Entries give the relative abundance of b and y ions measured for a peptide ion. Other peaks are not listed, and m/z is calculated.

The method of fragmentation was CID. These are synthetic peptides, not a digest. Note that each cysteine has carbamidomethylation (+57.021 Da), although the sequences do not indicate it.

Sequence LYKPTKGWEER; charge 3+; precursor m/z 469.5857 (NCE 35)
m/z 175.119, intensità 3.0 y1
m/z 277.155, intensità 6.0 b2
m/z 304.162, intensità 10.0 y2
m/z 338.656, intensità 2.0 y5^2
m/z 366.226, intensità 3.0 b6^2
m/z 394.737, intensità 2.0 b7^2
m/z 402.704, intensità 6.0 y6^2
m/z 405.250, intensità 1.0 b3
m/z 433.204, intensità 7.0 y3
m/z 453.227, intensità 3.0 y7^2
m/z 487.777, intensità 1.0 b8^2
m/z 502.302, intensità 100.0 b4
m/z 552.298, intensità 3.0 b9^2
m/z 565.801, intensità 90.0 y9^2
m/z 603.350, intensità 15.0 b5
m/z 616.819, intensità 1.0 b10^2
m/z 619.283, intensità 4.0 y4
m/z 647.333, intensità 25.0 y10^2
m/z 676.305, intensità 14.0 y5
m/z 731.445, intensità 2.0 b6
m/z 804.400, intensità 2.0 y6
m/z 905.448, intensità 1.0 y7
m/z 1002.500, intensità 3.0 y8

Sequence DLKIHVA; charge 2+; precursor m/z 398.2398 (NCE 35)
m/z 189.123, intensità 10.0 y2
m/z 229.118, intensità 9.0 b2
m/z 284.184, intensità 10.0 y5^2
m/z 304.182, intensità 19.0 b5^2
m/z 326.182, intensità 4.0 y3
m/z 340.726, intensità 100.0 y6^2
m/z 353.716, intensità 42.0 b6^2
m/z 439.266, intensità 15.0 y4
m/z 470.297, intensità 2.0 b4
m/z 567.361, intensità 26.0 y5
m/z 607.356, intensità 48.0 b5

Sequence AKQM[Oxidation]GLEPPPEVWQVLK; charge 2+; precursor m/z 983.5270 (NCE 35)
m/z 596.840, intensità 2.0 y10^2
m/z 645.339, intensità 5.0 b6
m/z 673.403, intensità 3.0 y5
m/z 746.414, intensità 2.0 y13^2
m/z 772.472, intensità 3.0 y6
m/z 774.381, intensità 35.0 b7
m/z 853.932, intensità 2.0 b15^2
m/z 871.434, intensità 2.0 b8
m/z 883.961, intensità 4.0 y15^2
m/z 901.514, intensità 1.0 y7
m/z 910.474, intensità 3.0 b16^2
m/z 998.567, intensità 2.0 y8
m/z 1065.540, intensità 1.0 b10
m/z 1095.620, intensità 5.0 y9
m/z 1192.672, intensità 100.0 y10
m/z 1194.582, intensità 6.0 b11
m/z 1293.651, intensità 3.0 b12
m/z 1321.715, intensità 11.0 y11
m/z 1434.799, intensità 2.0 y12
m/z 1491.821, intensità 3.0 y13
m/z 1638.856, intensità 2.0 y14

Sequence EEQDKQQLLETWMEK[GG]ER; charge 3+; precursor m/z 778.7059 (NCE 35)
m/z 259.092, intensità 2.0 b2
m/z 304.162, intensità 10.0 y2
m/z 338.175, intensità 2.0 y4^2
m/z 379.669, intensità 1.0 b6^2
m/z 387.151, intensità 1.0 b3
m/z 403.695, intensità 4.0 y5^2
m/z 443.699, intensità 3.0 b7^2
m/z 496.735, intensità 10.0 y6^2
m/z 500.241, intensità 10.0 b8^2
m/z 502.178, intensità 4.0 b4
m/z 546.299, intensità 37.0 y3
m/z 547.258, intensità 41.0 y7^2
m/z 556.783, intensità 7.0 b9^2
m/z 611.780, intensità 8.0 y8^2
m/z 621.304, intensità 9.0 b10^2
m/z 630.273, intensità 4.0 b5
m/z 668.322, intensità 13.0 y9^2
m/z 671.828, intensità 22.0 b11^2
m/z 675.342, intensità 77.0 y4
m/z 724.864, intensità 5.0 y10^2
m/z 758.332, intensità 10.0 b6
m/z 764.868, intensità 8.0 b12^2
m/z 806.383, intensità 100.0 y5
m/z 830.388, intensità 11.0 b13^2
m/z 852.922, intensità 5.0 y12^2
m/z 886.390, intensità 13.0 b7
m/z 894.909, intensità 2.0 b14^2
m/z 916.970, intensità 10.0 y13^2
m/z 974.483, intensità 10.0 y14^2
m/z 992.462, intensità 42.0 y6
m/z 999.474, intensità 14.0 b8
m/z 1015.978, intensità 2.0 b15^2
m/z 1038.513, intensità 7.0 y15^2
m/z 1080.499, intensità 9.0 b16^2
m/z 1093.510, intensità 29.0 y7
m/z 1112.558, intensità 11.0 b9
m/z 1222.552, intensità 19.0 y8
m/z 1241.601, intensità 9.0 b10
m/z 1335.636, intensità 5.0 y9
m/z 1342.649, intensità 6.0 b11

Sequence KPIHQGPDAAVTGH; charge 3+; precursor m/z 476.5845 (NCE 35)
m/z 156.077, intensità 16.0 y1
m/z 157.577, intensità 2.0 y3^2
m/z 207.111, intensità 1.0 y4^2
m/z 213.098, intensità 13.0 y2
m/z 226.155, intensità 6.0 b2
m/z 238.653, intensità 4.0 b4^2
m/z 242.629, intensità 2.0 y5^2
m/z 278.148, intensità 1.0 y6^2
m/z 302.682, intensità 10.0 b5^2
m/z 314.146, intensità 32.0 y3
m/z 331.193, intensità 10.0 b6^2
m/z 335.661, intensità 1.0 y7^2
m/z 339.239, intensità 10.0 b3
m/z 379.719, intensità 14.0 b7^2
m/z 384.188, intensità 35.0 y8^2
m/z 413.214, intensità 58.0 y4
m/z 437.233, intensità 46.0 b8^2
m/z 484.251, intensità 32.0 y5
m/z 508.270, intensità 41.0 b10^2
m/z 545.257, intensità 31.0 y11^2
m/z 555.289, intensità 50.0 y6
m/z 557.804, intensità 15.0 b11^2
m/z 601.799, intensità 18.0 y12^2
m/z 604.357, intensità 11.0 b5
m/z 608.328, intensità 13.0 b12^2
m/z 636.838, intensità 100.0 b13^2
m/z 650.326, intensità 91.0 y13^2
m/z 661.378, intensità 15.0 b6
m/z 670.315, intensità 16.0 y7
m/z 767.368, intensità 16.0 y8
m/z 824.390, intensità 17.0 y9
m/z 952.448, intensità 1.0 y10
m/z 1015.532, intensità 1.0 b10
m/z 1089.507, intensità 1.0 y11

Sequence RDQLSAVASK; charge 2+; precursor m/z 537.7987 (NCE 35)
m/z 234.145, intensità 37.0 y2
m/z 272.135, intensità 12.0 b2
m/z 300.659, intensità 1.0 b5^2
m/z 305.182, intensità 35.0 y3
m/z 336.177, intensità 3.0 b6^2
m/z 385.711, intensità 13.0 b7^2
m/z 400.194, intensità 4.0 b3
m/z 404.250, intensità 11.0 y4
m/z 421.230, intensità 5.0 b8^2
m/z 464.746, intensità 4.0 b9^2
m/z 475.287, intensità 6.0 y5
m/z 513.278, intensità 10.0 b4
m/z 562.320, intensità 7.0 y6
m/z 600.310, intensità 10.0 b5
m/z 671.347, intensità 55.0 b6
m/z 675.404, intensità 3.0 y7
m/z 770.416, intensità 86.0 b7
m/z 803.462, intensità 9.0 y8
m/z 841.453, intensità 100.0 b8
m/z 918.489, intensità 5.0 y9
m/z 928.485, intensità 45.0 b9

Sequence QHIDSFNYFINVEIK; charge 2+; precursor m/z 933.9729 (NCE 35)
m/z 266.125, intensità 2.4 b2
m/z 379.209, intensità 16.7 b3
m/z 389.239, intensità 40.5 y3
m/z 488.308, intensità 26.2 y4
m/z 494.236, intensità 2.4 b4
m/z 576.759, intensità 4.8 b9^2
m/z 581.268, intensità 4.8 b5
m/z 602.351, intensità 100.0 y5
m/z 633.301, intensità 4.8 b10^2
m/z 690.323, intensità 9.5 b11^2
m/z 715.435, intensità 47.6 y6
m/z 728.336, intensità 11.9 b6
m/z 739.857, intensità 4.8 b12^2
m/z 744.872, intensità 4.8 y12^2
m/z 801.414, intensità 14.3 y13^2
m/z 804.378, intensità 16.7 b13^2
m/z 842.379, intensità 16.7 b7
m/z 860.920, intensità 11.9 b14^2
m/z 862.503, intensità 90.5 y7
m/z 869.944, intensità 50.0 y14^2
m/z 1005.442, intensità 16.7 b8
m/z 1025.567, intensità 40.5 y8
m/z 1139.609, intensità 88.1 y9
m/z 1152.511, intensità 14.3 b9
m/z 1265.595, intensità 19.0 b10
m/z 1286.678, intensità 38.1 y10
m/z 1373.710, intensità 57.1 y11
m/z 1379.638, intensità 4.8 b11
m/z 1478.706, intensità 14.3 b12
m/z 1488.737, intensità 71.4 y12
m/z 1601.821, intensità 50.0 y13
m/z 1607.749, intensità 7.1 b13
m/z 1720.833, intensità 4.8 b14

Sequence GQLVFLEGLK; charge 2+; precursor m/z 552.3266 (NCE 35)
m/z 186.087, intensità 31.0 b2
m/z 299.171, intensità 46.0 b3
m/z 317.218, intensità 12.0 y3
m/z 353.710, intensità 4.0 y6^2
m/z 398.240, intensità 34.0 b4
m/z 446.261, intensità 14.0 y4
m/z 459.787, intensità 5.0 y8^2
m/z 523.816, intensità 2.0 y9^2
m/z 545.308, intensità 9.0 b5
m/z 559.345, intensità 14.0 y5
m/z 658.392, intensità 11.0 b6
m/z 706.413, intensità 88.0 y6
m/z 787.435, intensità 13.0 b7
m/z 805.482, intensità 100.0 y7
m/z 844.456, intensità 1.0 b8
m/z 918.566, intensità 83.0 y8
m/z 957.540, intensità 18.0 b9

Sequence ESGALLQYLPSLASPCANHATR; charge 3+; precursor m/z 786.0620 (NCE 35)
m/z 276.167, intensità 1.0 y2
m/z 345.140, intensità 1.0 b4
m/z 347.204, intensità 2.0 y3
m/z 458.225, intensità 4.0 b5
m/z 463.717, intensità 5.0 y8^2
m/z 484.263, intensità 2.0 y4
m/z 507.233, intensità 4.0 y9^2
m/z 542.751, intensità 2.0 y10^2
m/z 571.309, intensità 8.0 b6
m/z 598.306, intensità 2.0 y5
m/z 599.293, intensità 3.0 y11^2
m/z 642.809, intensità 2.0 y12^2
m/z 669.343, intensità 3.0 y6
m/z 691.336, intensità 73.0 y13^2
m/z 699.367, intensità 8.0 b7
m/z 747.878, intensità 43.0 y14^2
m/z 829.373, intensità 74.0 y7
m/z 862.430, intensità 6.0 b8
m/z 893.439, intensità 100.0 y16^2
m/z 926.426, intensità 9.0 y8
m/z 949.981, intensità 89.0 y17^2
m/z 975.515, intensità 8.0 b9
m/z 1005.491, intensità 2.0 b19^2
m/z 1006.523, intensità 33.0 y18^2
m/z 1013.458, intensità 7.0 y9
m/z 1041.010, intensità 5.0 b20^2
m/z 1042.041, intensità 3.0 y19^2
m/z 1070.552, intensità 7.0 y20^2
m/z 1072.567, intensità 3.0 b10
m/z 1084.495, intensità 3.0 y10
m/z 1091.533, intensità 2.0 b21^2
m/z 1114.068, intensità 2.0 y21^2
m/z 1381.664, intensità 3.0 y13

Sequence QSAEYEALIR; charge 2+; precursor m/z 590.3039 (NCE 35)
m/z 175.119, intensità 13.0 y1
m/z 216.098, intensità 6.0 b2
m/z 287.135, intensità 4.0 b3
m/z 288.203, intensità 45.0 y2
m/z 401.287, intensità 40.0 y3
m/z 416.178, intensità 8.0 b4
m/z 447.240, intensità 2.0 y7^2
m/z 472.324, intensità 60.0 y4
m/z 482.759, intensità 4.0 y8^2
m/z 526.275, intensità 3.0 y9^2
m/z 579.241, intensità 2.0 b5
m/z 601.367, intensità 76.0 y5
m/z 708.284, intensità 2.0 b6
m/z 764.430, intensità 100.0 y6
m/z 779.321, intensità 2.0 b7
m/z 892.405, intensità 4.0 b8
m/z 893.473, intensità 20.0 y7
m/z 964.510, intensità 22.0 y8
m/z 1005.489, intensità 4.0 b9
m/z 1051.542, intensità 3.0 y9

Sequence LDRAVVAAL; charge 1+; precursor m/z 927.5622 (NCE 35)
m/z 385.219, intensità 6.0 b3
m/z 456.257, intensità 2.0 b4
m/z 555.325, intensità 4.0 b5
m/z 654.393, intensità 8.0 b6
m/z 699.451, intensità 100.0 y7
m/z 725.430, intensità 10.0 b7
m/z 796.468, intensità 21.0 b8
m/z 814.478, intensità 51.0 y8

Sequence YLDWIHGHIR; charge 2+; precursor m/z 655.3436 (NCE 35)
m/z 277.155, intensità 6.0 b2
m/z 288.203, intensità 6.0 y2
m/z 310.175, intensità 9.0 y5^2
m/z 366.717, intensità 4.0 y6^2
m/z 392.182, intensità 16.0 b3
m/z 425.262, intensità 9.0 y3
m/z 459.756, intensità 23.0 y7^2
m/z 482.283, intensità 56.0 y4
m/z 517.270, intensità 47.0 y8^2
m/z 568.288, intensità 1.0 b9^2
m/z 573.812, intensità 12.0 y9^2
m/z 578.261, intensità 15.0 b4
m/z 619.342, intensità 100.0 y5
m/z 691.345, intensità 11.0 b5
m/z 732.426, intensità 32.0 y6
m/z 828.404, intensità 26.0 b6
m/z 885.425, intensità 6.0 b7
m/z 918.506, intensità 16.0 y7
m/z 1022.484, intensità 7.0 b8
m/z 1033.533, intensità 26.0 y8
m/z 1135.568, intensità 10.0 b9
m/z 1146.617, intensità 1.0 y9

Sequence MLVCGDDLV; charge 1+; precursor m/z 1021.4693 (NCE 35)
m/z 344.200, intensità 1.0 b3
m/z 504.231, intensità 8.0 b4
m/z 518.246, intensità 1.0 y5
m/z 561.252, intensità 18.0 b5
m/z 676.279, intensità 18.0 b6
m/z 678.276, intensità 38.0 y6
m/z 777.345, intensità 16.0 y7
m/z 791.306, intensità 26.0 b7
m/z 890.429, intensità 1.0 y8
m/z 904.390, intensità 100.0 b8